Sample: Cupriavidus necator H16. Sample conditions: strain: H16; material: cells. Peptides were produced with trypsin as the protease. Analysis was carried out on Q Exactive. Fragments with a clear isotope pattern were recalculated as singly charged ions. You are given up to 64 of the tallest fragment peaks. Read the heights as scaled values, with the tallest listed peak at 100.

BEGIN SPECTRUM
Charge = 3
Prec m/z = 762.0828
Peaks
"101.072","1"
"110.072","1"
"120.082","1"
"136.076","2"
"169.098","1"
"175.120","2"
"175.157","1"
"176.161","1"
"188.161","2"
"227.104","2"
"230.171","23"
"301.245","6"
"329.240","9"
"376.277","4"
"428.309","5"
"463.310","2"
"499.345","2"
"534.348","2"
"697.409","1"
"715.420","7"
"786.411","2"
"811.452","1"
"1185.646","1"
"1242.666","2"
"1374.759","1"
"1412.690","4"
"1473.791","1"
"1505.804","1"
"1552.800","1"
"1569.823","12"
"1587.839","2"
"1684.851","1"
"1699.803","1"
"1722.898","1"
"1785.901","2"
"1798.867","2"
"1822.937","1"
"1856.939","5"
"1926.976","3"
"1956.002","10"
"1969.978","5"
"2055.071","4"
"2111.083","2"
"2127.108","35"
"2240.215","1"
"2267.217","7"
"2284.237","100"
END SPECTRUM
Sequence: not identified